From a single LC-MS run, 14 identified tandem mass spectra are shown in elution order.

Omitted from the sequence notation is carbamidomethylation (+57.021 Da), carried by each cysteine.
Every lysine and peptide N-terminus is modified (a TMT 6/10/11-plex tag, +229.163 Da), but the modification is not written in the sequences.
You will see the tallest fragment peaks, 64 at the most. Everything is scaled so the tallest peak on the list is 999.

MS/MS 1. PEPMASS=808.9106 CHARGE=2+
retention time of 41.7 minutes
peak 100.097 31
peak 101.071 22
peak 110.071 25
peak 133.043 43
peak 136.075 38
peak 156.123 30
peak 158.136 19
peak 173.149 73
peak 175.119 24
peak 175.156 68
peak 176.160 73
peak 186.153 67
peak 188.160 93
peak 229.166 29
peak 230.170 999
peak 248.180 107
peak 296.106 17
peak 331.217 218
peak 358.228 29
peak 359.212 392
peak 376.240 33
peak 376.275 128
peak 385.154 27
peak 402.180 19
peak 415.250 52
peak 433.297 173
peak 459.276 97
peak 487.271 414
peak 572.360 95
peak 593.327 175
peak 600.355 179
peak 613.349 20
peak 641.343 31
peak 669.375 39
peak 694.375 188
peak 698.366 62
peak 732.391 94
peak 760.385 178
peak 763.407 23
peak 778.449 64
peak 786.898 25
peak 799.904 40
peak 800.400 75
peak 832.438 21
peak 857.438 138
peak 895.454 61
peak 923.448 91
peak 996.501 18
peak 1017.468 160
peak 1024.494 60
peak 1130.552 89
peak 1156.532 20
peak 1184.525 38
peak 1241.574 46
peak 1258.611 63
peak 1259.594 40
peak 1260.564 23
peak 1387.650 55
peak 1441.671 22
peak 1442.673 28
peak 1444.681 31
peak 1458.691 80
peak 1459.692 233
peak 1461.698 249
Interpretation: EQLCYTCGK [secure, 99%]
Mass error: -2.3 ppm
Matched intensity: 70%
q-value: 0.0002
Ion assignments: 101.07 is imm(Q), 133.04 is imm(C(cam)), 136.08 is imm(Y), 230.17 is cleaved tag, 331.22 is a1, 359.21 is b1, 376.28 is y1, 402.18 is QLC internal, 433.30 is y2, 459.28 is a2, 487.27 is b2, 572.36 is a3, 593.33 is y3, 600.36 is b3, 694.38 is y4, 732.39 is a4, 760.39 is b4, 799.90 is prec-H2O++, 800.40 is prec-NH3++, 857.44 is y5, 895.45 is a5, 923.45 is b5, 996.50 is a6, 1017.47 is y6, 1024.49 is b6, 1130.55 is y7, 1156.53 is a7, 1184.53 is b7, 1241.57 is y8-NH3, 1258.61 is y8

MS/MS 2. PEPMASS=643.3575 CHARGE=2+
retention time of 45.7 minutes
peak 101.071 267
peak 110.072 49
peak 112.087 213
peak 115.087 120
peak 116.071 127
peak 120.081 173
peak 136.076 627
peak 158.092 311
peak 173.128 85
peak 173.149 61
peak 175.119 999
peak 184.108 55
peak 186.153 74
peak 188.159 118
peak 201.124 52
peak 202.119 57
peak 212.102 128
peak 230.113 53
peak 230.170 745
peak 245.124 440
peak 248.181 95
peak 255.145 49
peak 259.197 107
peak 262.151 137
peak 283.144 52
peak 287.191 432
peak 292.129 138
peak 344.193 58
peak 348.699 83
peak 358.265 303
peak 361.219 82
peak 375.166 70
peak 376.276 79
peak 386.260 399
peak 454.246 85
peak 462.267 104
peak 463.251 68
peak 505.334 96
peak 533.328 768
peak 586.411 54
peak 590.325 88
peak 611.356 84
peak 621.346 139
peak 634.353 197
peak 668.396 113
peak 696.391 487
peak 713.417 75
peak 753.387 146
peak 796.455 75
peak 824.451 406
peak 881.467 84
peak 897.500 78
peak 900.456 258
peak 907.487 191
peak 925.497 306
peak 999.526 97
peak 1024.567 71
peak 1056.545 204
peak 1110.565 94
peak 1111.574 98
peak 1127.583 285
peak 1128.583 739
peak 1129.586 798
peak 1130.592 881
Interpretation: GVFYQTVSR [secure, 99%]
Mass error: -1.9 ppm
Matched intensity: 66%
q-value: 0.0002
Ion assignments: 101.07 is imm(Q), 112.09 is imm(R-NH3), 120.08 is imm(F), 136.08 is imm(Y), 158.09 is y1-NH3, 173.13 is TV-CO internal, 175.12 is y1, 201.12 is TV internal, 202.12 is QT-CO internal, 212.10 is QT-H2O internal, 230.11 is QT internal, 230.17 is cleaved tag, 245.12 is y2-NH3, 259.20 is a1, 262.15 is y2, 287.19 is b1, 292.13 is YQ internal, 344.19 is y3-NH3, 358.27 is a2, 361.22 is y3, 386.26 is b2, 462.27 is y4, 505.33 is a3, 533.33 is b3, 590.33 is y5, 634.35 is prec-H2O++, 668.40 is a4, 696.39 is b4, 753.39 is y6, 796.46 is a5, 824.45 is b5, 897.50 is a6, 900.46 is y7, 907.49 is b6-H2O, 925.50 is b6, 999.53 is y8, 1024.57 is b7

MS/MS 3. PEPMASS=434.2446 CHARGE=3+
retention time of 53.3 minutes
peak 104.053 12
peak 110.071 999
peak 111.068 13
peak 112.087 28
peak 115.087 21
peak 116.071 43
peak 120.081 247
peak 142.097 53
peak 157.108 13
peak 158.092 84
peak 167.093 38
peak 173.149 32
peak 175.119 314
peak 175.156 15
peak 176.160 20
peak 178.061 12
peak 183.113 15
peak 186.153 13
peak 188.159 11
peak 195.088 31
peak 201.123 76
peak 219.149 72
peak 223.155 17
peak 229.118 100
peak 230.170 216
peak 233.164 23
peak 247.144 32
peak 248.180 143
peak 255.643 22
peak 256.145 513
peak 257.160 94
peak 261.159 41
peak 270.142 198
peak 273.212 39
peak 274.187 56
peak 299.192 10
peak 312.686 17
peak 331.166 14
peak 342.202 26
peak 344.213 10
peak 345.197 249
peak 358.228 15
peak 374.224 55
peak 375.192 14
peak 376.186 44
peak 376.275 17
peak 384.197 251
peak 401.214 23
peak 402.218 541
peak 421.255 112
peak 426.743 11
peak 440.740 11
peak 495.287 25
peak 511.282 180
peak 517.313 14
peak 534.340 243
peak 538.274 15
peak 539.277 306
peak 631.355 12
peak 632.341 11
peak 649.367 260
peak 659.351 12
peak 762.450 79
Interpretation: DGHLDLFVR [secure, 99%]
Mass error: -1.4 ppm
Matched intensity: 81%
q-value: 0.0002
Ion assignments: 110.07 is imm(H), 112.09 is imm(R-NH3), 120.08 is imm(F), 157.11 is y1-H2O, 158.09 is y1-NH3, 167.09 is GH-CO internal, 175.12 is y1, 195.09 is GH internal, 201.12 is LD-CO internal, 219.15 is FV-CO internal, 229.12 is LD internal, 230.17 is cleaved tag, 233.16 is LF-CO internal, 247.14 is FV internal, 257.16 is y2-NH3, 261.16 is LF internal, 270.14 is b3++, 274.19 is y2, 342.20 is LDL internal, 345.20 is b1, 374.22 is a2, 375.19 is b5-H2O++, 376.19 is DLF internal, 384.20 is b5++, 402.22 is b2, 421.26 is y3, 440.74 is b6++, 511.28 is a3, 517.31 is y4-NH3, 534.34 is y4, 539.28 is b3, 631.36 is y5-H2O, 632.34 is y5-NH3, 649.37 is y5, 762.45 is y6

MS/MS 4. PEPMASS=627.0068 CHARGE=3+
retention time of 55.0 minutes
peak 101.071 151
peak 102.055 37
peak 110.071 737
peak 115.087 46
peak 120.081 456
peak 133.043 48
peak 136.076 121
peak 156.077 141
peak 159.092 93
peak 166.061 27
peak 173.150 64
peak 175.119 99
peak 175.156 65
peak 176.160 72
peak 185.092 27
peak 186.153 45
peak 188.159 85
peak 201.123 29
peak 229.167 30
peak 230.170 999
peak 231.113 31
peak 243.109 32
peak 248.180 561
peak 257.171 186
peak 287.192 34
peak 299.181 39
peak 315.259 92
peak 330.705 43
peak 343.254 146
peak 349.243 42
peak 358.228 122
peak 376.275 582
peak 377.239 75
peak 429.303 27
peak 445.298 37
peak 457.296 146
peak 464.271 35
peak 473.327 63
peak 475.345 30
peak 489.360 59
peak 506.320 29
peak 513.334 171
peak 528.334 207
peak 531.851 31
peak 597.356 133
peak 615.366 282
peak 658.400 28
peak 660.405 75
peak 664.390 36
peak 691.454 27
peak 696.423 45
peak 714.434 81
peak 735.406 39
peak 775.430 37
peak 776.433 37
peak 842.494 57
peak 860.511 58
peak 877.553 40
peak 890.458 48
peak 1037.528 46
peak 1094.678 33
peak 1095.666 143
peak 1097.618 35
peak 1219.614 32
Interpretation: GAVASVQFDDFHK [secure, 99%]
Mass error: -3.0 ppm
Matched intensity: 63%
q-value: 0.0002
Ion assignments: 101.07 is imm(Q), 110.07 is imm(H), 120.08 is imm(F), 230.17 is cleaved tag, 257.17 is y2++, 287.19 is b1, 330.71 is y3++, 358.23 is b2, 376.28 is y1, 429.30 is a3, 457.30 is b3, 513.33 is y2, 528.33 is b4, 597.36 is b5-H2O, 615.37 is b5, 660.41 is y3, 696.42 is b6-H2O, 714.43 is b6, 775.43 is y4, 776.43 is y4 13C, 842.49 is b7, 890.46 is y5, 1037.53 is y6, 1219.61 is b10

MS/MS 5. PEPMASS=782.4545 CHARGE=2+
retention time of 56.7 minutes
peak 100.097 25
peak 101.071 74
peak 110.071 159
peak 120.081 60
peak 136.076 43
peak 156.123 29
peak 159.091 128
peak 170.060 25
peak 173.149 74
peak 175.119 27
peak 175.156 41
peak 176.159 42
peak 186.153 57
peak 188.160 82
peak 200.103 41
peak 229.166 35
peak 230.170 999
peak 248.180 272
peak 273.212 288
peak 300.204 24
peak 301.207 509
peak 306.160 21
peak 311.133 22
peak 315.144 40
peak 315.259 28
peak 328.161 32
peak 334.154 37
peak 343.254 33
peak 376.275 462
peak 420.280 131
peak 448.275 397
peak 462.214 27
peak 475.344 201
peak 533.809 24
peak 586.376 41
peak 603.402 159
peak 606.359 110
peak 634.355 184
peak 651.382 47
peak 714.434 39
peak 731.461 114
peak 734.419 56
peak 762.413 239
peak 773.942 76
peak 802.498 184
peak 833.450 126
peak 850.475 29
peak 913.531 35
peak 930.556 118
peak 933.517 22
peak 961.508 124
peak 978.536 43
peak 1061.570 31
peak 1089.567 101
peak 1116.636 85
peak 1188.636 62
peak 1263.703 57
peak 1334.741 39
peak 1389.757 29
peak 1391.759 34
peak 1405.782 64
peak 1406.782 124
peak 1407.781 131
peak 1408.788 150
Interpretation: AFWQAQQVK [secure, 99%]
Mass error: -1.9 ppm
Matched intensity: 76%
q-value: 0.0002
Ion assignments: 101.07 is imm(Q), 120.08 is imm(F), 159.09 is imm(W), 200.10 is QA internal, 230.17 is cleaved tag, 273.21 is a1, 301.21 is b1, 306.16 is FW-CO internal, 315.14 is WQ internal, 328.16 is QAQ internal, 334.15 is FW internal, 376.28 is y1, 420.28 is a2, 448.28 is b2, 462.21 is FWQ internal, 475.34 is y2, 586.38 is y3-NH3, 603.40 is y3, 606.36 is a3, 634.36 is b3, 714.43 is y4-NH3, 731.46 is y4, 734.42 is a4, 762.41 is b4, 773.94 is prec-NH3++, 802.50 is y5, 833.45 is b5, 913.53 is y6-NH3, 930.56 is y6, 933.52 is a6, 961.51 is b6, 1061.57 is a7, 1089.57 is b7, 1116.64 is y7, 1188.64 is b8, 1263.70 is y8

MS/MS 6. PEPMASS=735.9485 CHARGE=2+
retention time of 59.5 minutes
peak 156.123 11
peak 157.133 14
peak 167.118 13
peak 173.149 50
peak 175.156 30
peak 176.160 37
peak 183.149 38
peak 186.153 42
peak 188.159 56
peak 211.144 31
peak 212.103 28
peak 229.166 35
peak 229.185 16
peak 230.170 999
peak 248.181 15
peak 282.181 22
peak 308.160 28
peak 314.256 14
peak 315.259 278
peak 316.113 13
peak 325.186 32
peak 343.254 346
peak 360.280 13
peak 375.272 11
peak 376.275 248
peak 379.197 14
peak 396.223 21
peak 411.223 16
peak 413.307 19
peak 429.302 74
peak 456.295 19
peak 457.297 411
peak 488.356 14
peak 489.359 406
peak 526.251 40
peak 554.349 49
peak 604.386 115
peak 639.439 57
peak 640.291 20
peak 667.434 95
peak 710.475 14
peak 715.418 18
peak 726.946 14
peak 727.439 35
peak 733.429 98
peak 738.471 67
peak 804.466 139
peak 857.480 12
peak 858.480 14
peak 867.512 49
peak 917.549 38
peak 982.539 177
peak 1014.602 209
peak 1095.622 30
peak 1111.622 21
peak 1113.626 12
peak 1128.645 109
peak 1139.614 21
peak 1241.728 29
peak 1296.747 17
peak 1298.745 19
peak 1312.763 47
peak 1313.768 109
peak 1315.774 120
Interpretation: INPLAEDIK [secure, 99%]
Mass error: -2.4 ppm
Matched intensity: 83%
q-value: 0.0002
Ion assignments: 183.15 is PL-CO internal, 211.14 is PL internal, 212.10 is NP internal, 230.17 is cleaved tag, 282.18 is PLA internal, 315.26 is a1, 316.11 is AED internal, 325.19 is NPL internal, 343.25 is b1, 376.28 is y1, 396.22 is NPLA internal, 411.22 is PLAE internal, 429.30 is a2, 457.30 is b2, 489.36 is y2, 526.25 is PLAED internal, 554.35 is b3, 604.39 is y3, 639.44 is a4, 667.43 is b4, 710.48 is a5, 715.42 is y4-H2O, 726.95 is prec-H2O++, 727.44 is prec-NH3++, 733.43 is y4, 738.47 is b5, 804.47 is y5, 867.51 is b6, 917.55 is y6, 982.54 is b7, 1014.60 is y7, 1095.62 is b8, 1111.62 is y8-NH3, 1128.65 is y8

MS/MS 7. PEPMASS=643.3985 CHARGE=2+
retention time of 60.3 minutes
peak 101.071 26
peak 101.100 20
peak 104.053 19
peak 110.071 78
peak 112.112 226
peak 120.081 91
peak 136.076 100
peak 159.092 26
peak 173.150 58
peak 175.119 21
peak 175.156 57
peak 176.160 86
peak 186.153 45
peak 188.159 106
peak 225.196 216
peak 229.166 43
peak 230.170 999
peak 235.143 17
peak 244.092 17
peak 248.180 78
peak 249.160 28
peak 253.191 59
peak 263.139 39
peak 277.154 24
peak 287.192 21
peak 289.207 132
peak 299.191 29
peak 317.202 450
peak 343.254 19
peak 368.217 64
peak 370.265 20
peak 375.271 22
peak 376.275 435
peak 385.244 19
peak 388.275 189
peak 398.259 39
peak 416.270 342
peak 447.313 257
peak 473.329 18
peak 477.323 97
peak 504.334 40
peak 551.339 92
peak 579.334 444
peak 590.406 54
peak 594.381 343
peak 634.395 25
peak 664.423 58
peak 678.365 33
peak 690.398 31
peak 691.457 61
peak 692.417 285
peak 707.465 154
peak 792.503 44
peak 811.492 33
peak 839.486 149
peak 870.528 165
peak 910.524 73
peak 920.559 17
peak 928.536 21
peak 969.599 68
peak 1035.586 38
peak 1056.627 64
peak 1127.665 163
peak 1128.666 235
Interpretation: SVYIFAK [secure, 99%]
Mass error: -1.8 ppm
Matched intensity: 69%
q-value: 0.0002
Ion assignments: 120.08 is imm(F), 136.08 is imm(Y), 230.17 is cleaved tag, 235.14 is VY-CO internal, 249.16 is YI-CO internal, 263.14 is VY internal, 277.15 is YI internal, 289.21 is a1, 317.20 is b1, 376.28 is y1, 388.28 is a2, 398.26 is b2-H2O, 416.27 is b2, 447.31 is y2, 551.34 is a3, 579.33 is b3, 594.38 is y3, 634.40 is prec-H2O++, 664.42 is a4, 692.42 is b4, 707.47 is y4, 811.49 is a5, 839.49 is b5, 870.53 is y5, 910.52 is b6, 969.60 is y6

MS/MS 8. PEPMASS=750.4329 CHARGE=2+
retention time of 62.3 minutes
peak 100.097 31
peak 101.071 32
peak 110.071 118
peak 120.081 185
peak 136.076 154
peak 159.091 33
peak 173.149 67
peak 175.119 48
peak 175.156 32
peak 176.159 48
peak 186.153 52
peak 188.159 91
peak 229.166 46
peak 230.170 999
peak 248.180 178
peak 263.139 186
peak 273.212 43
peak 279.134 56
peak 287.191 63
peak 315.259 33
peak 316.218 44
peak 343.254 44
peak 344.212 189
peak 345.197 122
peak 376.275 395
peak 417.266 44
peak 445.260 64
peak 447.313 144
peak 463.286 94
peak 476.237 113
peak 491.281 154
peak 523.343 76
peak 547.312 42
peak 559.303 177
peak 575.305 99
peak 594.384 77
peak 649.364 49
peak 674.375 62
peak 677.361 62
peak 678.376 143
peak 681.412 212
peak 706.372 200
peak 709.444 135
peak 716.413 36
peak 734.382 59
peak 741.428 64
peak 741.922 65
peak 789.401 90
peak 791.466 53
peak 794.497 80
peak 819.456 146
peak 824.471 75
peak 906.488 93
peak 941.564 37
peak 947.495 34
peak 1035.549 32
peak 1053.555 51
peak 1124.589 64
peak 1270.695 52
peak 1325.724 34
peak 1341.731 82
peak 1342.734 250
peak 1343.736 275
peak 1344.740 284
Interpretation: GGTNFISFAK [secure, 99%]
Mass error: -2.5 ppm
Matched intensity: 50%
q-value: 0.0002
Ion assignments: 120.08 is imm(F), 230.17 is cleaved tag, 287.19 is b1, 316.22 is a2, 344.21 is b2, 376.28 is y1, 417.27 is a3, 445.26 is b3, 447.31 is y2, 559.30 is b4, 594.38 is y3, 678.38 is a5, 681.41 is y4, 706.37 is b5, 741.43 is prec-H2O++, 741.92 is prec-NH3++, 794.50 is y5, 819.46 is b6, 906.49 is b7, 941.56 is y6, 1035.55 is b8-H2O, 1053.56 is b8, 1124.59 is b9

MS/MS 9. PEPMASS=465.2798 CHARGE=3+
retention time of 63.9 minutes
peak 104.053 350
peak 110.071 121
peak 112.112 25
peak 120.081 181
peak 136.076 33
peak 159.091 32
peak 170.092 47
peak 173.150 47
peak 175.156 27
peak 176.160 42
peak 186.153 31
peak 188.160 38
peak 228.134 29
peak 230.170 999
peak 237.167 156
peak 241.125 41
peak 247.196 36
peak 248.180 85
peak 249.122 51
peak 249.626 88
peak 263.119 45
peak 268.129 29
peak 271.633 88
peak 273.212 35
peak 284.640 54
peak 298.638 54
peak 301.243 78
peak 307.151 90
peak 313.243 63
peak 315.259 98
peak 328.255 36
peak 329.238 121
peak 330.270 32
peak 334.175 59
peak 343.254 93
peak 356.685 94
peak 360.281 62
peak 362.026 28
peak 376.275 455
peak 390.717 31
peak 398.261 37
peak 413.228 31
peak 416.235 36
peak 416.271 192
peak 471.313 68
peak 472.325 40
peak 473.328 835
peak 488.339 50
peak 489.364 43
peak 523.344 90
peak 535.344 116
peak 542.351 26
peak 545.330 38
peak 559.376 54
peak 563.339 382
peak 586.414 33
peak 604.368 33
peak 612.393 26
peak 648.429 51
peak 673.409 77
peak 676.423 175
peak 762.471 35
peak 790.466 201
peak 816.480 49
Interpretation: VSFINMPK [secure, 99%]
Mass error: -2.1 ppm
Matched intensity: 65%
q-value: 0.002
Ion assignments: 104.05 is imm(M), 120.08 is imm(F), 228.13 is IN internal, 230.17 is cleaved tag, 237.17 is y2++, 301.24 is a1, 329.24 is b1, 376.28 is y1, 398.26 is b2-H2O, 416.27 is b2, 473.33 is y2, 535.34 is a3, 545.33 is b3-H2O, 563.34 is b3, 604.37 is y3, 648.43 is a4, 676.42 is b4, 762.47 is a5, 790.47 is b5

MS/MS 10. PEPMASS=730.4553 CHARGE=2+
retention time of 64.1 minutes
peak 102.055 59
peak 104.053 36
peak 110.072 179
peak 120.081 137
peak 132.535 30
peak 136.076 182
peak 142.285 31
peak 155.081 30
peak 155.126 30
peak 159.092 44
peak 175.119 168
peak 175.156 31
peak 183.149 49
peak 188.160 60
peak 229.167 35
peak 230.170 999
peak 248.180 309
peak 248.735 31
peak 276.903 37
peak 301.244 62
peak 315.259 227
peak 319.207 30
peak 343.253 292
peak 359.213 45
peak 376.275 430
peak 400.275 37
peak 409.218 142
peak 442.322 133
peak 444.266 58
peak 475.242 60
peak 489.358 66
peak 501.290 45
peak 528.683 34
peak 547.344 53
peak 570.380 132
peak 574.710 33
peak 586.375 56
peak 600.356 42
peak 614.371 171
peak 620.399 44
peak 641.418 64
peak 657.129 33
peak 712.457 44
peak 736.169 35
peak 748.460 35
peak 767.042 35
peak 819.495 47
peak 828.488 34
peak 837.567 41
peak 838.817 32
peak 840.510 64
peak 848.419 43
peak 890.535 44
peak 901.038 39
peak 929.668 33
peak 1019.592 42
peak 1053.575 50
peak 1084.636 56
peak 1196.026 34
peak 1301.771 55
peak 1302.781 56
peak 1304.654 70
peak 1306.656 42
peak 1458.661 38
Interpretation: LVQAAQMLK [secure, 99%]
Mass error: -2.6 ppm
Matched intensity: 48%
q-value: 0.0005
Ion assignments: 104.05 is imm(M), 230.17 is cleaved tag, 315.26 is a1, 343.25 is b1, 376.28 is y1, 442.32 is b2, 489.36 is y2, 501.29 is y7-NH3++, 570.38 is b3, 620.40 is y3, 641.42 is b4, 712.46 is b5, 748.46 is y4, 819.50 is y5, 840.51 is b6, 890.54 is y6, 1084.64 is b8

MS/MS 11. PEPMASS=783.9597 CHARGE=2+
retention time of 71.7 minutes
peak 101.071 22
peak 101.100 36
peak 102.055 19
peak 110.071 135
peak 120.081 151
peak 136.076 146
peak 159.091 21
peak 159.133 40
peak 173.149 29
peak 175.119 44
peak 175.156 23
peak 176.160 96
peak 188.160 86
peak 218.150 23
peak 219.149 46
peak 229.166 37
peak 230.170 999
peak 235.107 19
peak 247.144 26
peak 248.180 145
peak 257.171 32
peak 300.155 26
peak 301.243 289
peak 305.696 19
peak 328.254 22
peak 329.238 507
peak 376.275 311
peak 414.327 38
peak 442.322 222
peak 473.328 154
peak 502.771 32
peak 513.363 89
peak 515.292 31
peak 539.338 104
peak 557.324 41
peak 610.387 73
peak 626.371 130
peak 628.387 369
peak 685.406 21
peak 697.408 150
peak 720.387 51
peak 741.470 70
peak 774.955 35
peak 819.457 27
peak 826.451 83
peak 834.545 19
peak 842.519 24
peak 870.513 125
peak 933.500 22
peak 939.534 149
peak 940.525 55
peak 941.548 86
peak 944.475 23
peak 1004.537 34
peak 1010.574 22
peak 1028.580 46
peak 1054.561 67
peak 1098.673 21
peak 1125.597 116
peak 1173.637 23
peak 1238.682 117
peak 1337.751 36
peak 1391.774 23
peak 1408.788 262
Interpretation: VIADLEASYK [secure, 99%]
Mass error: -1.4 ppm
Matched intensity: 69%
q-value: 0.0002
Ion assignments: 102.06 is imm(E), 136.08 is imm(Y), 230.17 is cleaved tag, 300.16 is IAD internal, 301.24 is a1, 329.24 is b1, 376.28 is y1, 414.33 is a2, 442.32 is b2, 513.36 is b3, 539.34 is y2, 626.37 is y3, 628.39 is b4, 697.41 is y4, 741.47 is b5, 774.96 is prec-H2O++, 826.45 is y5, 842.52 is a6, 870.51 is b6, 939.53 is y6, 941.55 is b7, 1010.57 is b8-H2O, 1028.58 is b8, 1054.56 is y7, 1125.60 is y8, 1173.64 is b9-H2O, 1238.68 is y9
Probably co-isolated: NVNYVNAYAEFVEPHK (3+), giving 557.32 is b3, 610.39 is y3, 720.39 is b4, 819.46 is b5, 933.50 is b6, 1004.54 is b7

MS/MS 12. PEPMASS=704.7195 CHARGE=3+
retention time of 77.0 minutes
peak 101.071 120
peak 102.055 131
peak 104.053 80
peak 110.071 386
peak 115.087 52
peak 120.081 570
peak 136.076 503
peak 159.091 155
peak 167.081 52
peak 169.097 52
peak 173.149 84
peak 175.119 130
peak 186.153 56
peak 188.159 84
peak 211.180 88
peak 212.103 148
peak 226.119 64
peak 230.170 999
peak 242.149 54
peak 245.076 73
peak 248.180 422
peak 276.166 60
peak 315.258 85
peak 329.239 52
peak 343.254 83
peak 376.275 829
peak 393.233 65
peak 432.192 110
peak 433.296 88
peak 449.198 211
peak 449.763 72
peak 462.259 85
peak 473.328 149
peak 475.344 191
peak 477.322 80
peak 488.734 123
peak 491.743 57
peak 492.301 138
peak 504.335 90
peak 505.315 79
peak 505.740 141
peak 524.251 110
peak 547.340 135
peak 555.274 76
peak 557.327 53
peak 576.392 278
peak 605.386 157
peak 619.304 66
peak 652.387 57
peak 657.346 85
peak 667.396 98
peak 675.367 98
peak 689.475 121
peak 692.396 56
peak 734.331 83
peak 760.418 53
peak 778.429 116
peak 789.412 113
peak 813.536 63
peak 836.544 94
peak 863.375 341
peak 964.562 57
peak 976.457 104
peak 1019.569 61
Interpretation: CTQDELAASAFLTVK [secure, 99%]
Mass error: +1.3 ppm
Matched intensity: 41%
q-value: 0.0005
Ion assignments: 101.07 is imm(Q), 102.06 is imm(E), 120.08 is imm(F), 230.17 is cleaved tag, 376.28 is y1, 475.34 is y2, 576.39 is y3, 619.30 is b3, 689.48 is y4, 734.33 is b4, 836.54 is y5, 863.38 is b5, 976.46 is b6

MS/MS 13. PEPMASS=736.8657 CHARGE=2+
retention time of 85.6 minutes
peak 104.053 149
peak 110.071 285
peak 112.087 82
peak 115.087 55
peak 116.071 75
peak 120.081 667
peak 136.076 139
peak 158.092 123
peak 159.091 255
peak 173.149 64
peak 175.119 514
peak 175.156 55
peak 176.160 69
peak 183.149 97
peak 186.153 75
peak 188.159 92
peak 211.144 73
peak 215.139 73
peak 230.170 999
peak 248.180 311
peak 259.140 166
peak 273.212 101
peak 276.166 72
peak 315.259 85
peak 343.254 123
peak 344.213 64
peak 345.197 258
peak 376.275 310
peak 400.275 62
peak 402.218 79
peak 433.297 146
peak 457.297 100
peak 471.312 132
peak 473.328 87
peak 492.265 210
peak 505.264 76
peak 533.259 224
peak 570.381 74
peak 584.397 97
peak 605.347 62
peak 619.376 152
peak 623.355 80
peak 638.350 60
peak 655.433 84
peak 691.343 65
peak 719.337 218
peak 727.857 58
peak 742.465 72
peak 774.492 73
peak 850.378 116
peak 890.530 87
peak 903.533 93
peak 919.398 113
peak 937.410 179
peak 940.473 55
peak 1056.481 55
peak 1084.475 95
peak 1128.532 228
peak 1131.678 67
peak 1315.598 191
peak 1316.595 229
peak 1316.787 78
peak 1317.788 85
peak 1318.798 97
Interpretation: DGMWMSFLTR [secure, 99%]
Mass error: +0.9 ppm
Matched intensity: 53%
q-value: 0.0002
Ion assignments: 104.05 is imm(M), 112.09 is imm(R-NH3), 120.08 is imm(F), 158.09 is y1-NH3, 159.09 is imm(W), 175.12 is y1, 215.14 is LT internal, 230.17 is cleaved tag, 259.14 is y2-NH3, 276.17 is y2, 345.20 is b1, 402.22 is b2, 505.26 is a3, 533.26 is b3, 623.36 is y5, 691.34 is a4, 719.34 is b4, 727.86 is prec-H2O++, 850.38 is b5, 919.40 is b6-H2O, 937.41 is b6, 940.47 is y7, 1056.48 is a7, 1084.48 is b7, 1128.53 is y9

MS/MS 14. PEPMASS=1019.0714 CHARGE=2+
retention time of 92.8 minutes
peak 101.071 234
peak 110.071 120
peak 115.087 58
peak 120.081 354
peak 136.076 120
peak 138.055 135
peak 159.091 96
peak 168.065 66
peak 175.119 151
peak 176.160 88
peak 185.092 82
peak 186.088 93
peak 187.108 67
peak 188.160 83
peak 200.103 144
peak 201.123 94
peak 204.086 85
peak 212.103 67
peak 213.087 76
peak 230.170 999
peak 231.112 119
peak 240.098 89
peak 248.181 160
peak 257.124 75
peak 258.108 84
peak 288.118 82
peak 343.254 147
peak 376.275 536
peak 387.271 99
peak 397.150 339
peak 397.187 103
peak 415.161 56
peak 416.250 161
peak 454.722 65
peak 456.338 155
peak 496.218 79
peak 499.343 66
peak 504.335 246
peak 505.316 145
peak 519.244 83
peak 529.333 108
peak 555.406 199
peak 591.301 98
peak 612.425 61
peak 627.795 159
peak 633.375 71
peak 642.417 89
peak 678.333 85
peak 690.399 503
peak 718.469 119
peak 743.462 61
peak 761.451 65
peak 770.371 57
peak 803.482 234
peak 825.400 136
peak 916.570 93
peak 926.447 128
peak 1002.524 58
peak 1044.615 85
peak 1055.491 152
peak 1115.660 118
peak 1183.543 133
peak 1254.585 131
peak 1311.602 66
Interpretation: WLLTVAEVEFDEK [secure, 99%]
Mass error: +2.3 ppm
Matched intensity: 28%
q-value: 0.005
Ion assignments: 120.08 is imm(F), 159.09 is imm(W), 230.17 is cleaved tag, 376.28 is y1, 416.25 is b1, 505.32 is y2, 529.33 is b2, 642.42 is b3, 743.46 is b4

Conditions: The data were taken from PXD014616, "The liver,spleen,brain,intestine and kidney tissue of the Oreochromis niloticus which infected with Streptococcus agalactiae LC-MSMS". The material is from Oreochromis niloticus niloticus. Recorded for this sample: fraction: 10. Digest: trypsin. The instrument in this experiment was Q Exactive; ions were fragmented by HCD.